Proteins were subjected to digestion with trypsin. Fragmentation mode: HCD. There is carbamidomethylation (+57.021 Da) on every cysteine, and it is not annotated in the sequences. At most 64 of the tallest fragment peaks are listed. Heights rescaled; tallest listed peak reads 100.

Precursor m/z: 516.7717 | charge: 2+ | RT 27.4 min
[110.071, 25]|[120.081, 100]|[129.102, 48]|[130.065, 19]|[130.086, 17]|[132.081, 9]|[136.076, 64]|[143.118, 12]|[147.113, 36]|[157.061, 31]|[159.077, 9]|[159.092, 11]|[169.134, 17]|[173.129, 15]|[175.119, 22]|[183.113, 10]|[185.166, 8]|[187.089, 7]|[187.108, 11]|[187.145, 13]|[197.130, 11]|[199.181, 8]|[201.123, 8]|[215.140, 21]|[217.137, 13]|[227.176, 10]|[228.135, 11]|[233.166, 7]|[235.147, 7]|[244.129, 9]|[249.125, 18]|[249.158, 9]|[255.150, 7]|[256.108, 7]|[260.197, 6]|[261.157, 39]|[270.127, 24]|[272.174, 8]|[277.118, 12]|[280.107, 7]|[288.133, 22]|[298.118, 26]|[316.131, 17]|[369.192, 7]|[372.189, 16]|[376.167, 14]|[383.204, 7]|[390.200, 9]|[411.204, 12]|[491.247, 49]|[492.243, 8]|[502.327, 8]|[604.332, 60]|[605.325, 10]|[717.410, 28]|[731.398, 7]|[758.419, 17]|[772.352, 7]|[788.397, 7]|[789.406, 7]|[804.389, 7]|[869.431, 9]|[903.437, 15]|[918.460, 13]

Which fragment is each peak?
129.102 [y1-H2O+], 130.086 [y1-NH3+], 147.113 [y1+], 159.092 [Imm-W], 244.129 [y2-NH3+], 261.157 [y2+], 288.133 [a2+], 298.118 [b2-H2O+], 316.131 [b2+], 372.189 [y3-H2O+], 390.200 [y3+], 411.204 [b3-H2O+], 491.247 [y4+], 604.332 [y5+], 717.410 [y6+]

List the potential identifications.
- EWILTENK, very strong, 99%

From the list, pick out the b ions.
b2.

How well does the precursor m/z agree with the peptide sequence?
Theoretical m/z = 516.7717, thus error = +0.1 ppm.